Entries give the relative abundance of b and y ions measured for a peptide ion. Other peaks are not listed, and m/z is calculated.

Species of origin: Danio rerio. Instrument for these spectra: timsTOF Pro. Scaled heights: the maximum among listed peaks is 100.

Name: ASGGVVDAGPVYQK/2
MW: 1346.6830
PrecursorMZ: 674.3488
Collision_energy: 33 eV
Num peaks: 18
273.119 23 b4
275.171 17 y2
372.188 100 b5
438.235 47 y3
471.256 23 b6
537.303 17 y4
586.283 4 b7
634.356 11 y5
657.320 20 b8
691.377 45 y6
714.342 8 b9
762.414 7 y7
811.394 11 b10
877.441 49 y8
910.463 22 b11
976.510 38 y9
1075.578 5 y10
1132.600 25 y11

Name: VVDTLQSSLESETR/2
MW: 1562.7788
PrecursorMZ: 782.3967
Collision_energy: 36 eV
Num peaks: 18
199.144 61 b2
276.167 63 y2
314.171 100 b3
405.209 17 y3
415.219 76 b4
492.241 69 y4
528.303 86 b5
621.284 37 y5
656.361 37 b6
734.368 36 y6
743.393 92 b7
821.400 78 y7
830.425 42 b8
908.432 61 y8
1036.491 51 y9
1149.575 56 y10
1250.622 34 y11
1365.649 47 y12

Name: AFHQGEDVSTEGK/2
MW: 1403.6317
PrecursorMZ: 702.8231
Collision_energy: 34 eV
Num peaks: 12
204.134 57 y2
333.177 70 y3
356.172 100 b3
434.225 40 y4
484.230 70 b4
521.257 76 y5
620.325 67 y6
735.352 51 y7
785.321 49 b7
864.395 15 y8
921.416 28 y9
1049.475 40 y10

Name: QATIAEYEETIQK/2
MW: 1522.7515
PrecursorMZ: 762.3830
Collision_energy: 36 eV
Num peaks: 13
200.103 69 b2
275.171 100 y2
301.151 45 b3
388.255 16 y3
414.235 45 b4
489.303 40 y4
614.314 69 b6
618.346 53 y5
747.388 38 y6
910.452 36 y7
1039.494 36 y8
1110.531 48 y9
1324.663 41 y11